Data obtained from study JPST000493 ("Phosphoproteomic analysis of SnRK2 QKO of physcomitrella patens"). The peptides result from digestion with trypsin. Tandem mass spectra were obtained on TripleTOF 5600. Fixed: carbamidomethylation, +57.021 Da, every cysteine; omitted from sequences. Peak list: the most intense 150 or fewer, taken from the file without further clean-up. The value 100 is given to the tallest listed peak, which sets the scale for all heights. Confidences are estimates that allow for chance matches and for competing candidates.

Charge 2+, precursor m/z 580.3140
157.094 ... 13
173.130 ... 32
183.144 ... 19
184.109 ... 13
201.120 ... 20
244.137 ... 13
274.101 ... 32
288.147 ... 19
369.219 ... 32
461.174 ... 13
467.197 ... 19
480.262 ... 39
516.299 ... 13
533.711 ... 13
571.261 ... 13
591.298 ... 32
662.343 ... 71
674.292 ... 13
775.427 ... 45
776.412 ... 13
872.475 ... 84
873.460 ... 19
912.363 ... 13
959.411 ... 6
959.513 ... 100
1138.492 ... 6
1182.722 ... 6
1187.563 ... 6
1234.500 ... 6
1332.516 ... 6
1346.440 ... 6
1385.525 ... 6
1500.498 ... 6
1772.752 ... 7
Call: TVSPIASDLEK
Probability: 99%
PTMs: none
Calculated monoisotopic mass: 1158.6132 Da
Precursor error: +0.2 ppm
Precursor neutral mass: 1158.613 Da
Peak assignments: 959.513: y9, 872.475: y8, 662.343: y6, 775.427: y7, 480.262: y9^2, 173.130: a2, 369.219: internal SPIA, 591.298: y5, 201.120: b2